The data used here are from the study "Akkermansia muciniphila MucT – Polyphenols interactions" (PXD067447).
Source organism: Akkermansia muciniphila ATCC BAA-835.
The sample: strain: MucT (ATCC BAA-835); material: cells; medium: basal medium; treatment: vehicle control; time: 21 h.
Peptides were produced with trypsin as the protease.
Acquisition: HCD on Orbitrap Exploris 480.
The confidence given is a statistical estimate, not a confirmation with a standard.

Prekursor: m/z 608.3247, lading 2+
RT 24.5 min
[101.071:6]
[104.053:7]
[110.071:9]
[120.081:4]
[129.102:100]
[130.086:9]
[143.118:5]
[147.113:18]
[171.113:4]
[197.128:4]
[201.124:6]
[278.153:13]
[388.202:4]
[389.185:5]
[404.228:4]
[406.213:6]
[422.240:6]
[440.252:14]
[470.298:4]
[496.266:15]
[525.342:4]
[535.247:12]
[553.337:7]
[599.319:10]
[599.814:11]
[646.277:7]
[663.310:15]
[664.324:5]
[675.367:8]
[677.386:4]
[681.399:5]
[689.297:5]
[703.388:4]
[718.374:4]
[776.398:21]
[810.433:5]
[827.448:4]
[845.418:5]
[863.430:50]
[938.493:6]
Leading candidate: [Gln->pyro-Glu]-QLKSLQEQMK
Certainty: 0.99
Also possible: none
Modifications: cyclisation to pyroglutamate on the N-terminus; Elemental formula: C52H90N14O17S; Precursor mass error: +1.6 ppm; Explained intensity: 85%; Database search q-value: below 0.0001; Protein: Outer membrane chaperone Skp (OmpH) (Amuc_0405, B2UND1)
Labelled peaks: 101.071: imm(Q) | 104.053: imm(M) | 129.102: y1-H2O | 130.086: y1-NH3 | 147.113: y1 | 197.128: a2 | 201.124: internal-SL | 278.153: y2 | 388.202: y3-H2O | 389.185: y3-NH3 | 406.213: y3 | 422.240: b4-H2O | 440.252: b4 | 496.266: y8^2 | 525.342: a5 | 535.247: y4 | 553.337: b5 | 599.319: parent-H2O^2 | 599.814: parent-NH3^2 | 646.277: y5-NH3 | 663.310: y5 | 681.399: b6 | 776.398: y6 | 810.433: b7 | 845.418: y7-H2O | 863.430: y7 | 938.493: b8